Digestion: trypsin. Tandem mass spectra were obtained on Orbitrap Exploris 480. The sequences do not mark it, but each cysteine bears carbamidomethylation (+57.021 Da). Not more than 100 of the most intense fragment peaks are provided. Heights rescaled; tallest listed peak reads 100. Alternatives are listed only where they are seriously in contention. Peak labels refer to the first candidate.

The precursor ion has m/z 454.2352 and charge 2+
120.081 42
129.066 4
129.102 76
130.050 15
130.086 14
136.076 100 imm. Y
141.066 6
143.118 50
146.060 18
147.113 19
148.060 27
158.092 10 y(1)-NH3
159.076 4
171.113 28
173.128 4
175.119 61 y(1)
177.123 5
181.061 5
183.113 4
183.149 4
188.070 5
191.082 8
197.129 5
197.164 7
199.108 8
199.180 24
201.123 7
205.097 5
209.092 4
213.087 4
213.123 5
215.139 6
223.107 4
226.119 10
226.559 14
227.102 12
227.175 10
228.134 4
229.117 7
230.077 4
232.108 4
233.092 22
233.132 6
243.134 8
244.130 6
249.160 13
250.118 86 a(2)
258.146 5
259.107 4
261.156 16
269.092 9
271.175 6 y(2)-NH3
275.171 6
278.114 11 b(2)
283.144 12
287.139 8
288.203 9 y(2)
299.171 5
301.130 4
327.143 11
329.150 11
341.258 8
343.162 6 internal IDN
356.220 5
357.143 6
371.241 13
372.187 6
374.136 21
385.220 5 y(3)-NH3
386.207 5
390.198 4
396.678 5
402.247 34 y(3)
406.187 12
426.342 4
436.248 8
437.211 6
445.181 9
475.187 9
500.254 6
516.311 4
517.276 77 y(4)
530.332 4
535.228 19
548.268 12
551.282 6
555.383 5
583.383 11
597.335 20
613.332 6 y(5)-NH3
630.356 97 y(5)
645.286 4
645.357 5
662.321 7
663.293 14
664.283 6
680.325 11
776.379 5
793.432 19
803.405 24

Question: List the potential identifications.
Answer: NYIDNLR 0.99

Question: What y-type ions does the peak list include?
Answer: y1, y2, y3, y4 and y5.

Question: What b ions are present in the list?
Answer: b2.

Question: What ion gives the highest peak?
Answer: The annotation at m/z 136.076 is imm. Y, which stands for the immonium ion of tyrosine.